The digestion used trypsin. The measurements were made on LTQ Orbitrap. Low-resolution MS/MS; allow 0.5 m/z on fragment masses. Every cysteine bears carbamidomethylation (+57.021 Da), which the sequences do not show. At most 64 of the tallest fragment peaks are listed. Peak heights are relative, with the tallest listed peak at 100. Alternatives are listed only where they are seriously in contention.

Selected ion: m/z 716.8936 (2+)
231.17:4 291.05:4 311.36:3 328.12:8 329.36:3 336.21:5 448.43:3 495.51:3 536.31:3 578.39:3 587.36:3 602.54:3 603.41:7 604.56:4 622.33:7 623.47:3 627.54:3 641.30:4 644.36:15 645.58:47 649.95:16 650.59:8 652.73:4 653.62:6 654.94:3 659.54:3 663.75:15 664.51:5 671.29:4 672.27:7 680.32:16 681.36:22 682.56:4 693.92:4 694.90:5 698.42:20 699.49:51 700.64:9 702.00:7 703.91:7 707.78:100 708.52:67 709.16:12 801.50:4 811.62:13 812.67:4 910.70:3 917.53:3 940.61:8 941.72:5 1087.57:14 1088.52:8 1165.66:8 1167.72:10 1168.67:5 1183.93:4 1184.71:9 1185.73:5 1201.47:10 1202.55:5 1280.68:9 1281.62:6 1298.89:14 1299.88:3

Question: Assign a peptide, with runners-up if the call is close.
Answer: K[Label:13C(6)]PNFEVGSSSQLK[Label:13C(6)] - 99%

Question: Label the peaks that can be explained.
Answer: parent-H2O^2 = 707.78, y12^2 = 649.95, y12 = 1298.89, y10 = 1087.57, y8 = 811.62, y11 = 1201.47, b11 = 1167.72, y11-NH3 = 1184.71, b12 = 1280.68, y9 = 940.61, y10 iso1 = 1088.52, b5 = 622.33, y11 iso1 = 1202.55, y9 iso1 = 941.72, y11-NH3 iso1 = 1185.73, b11 iso1 = 1168.67, y8 iso1 = 812.67, y12 iso1 = 1299.88, b5 iso1 = 623.47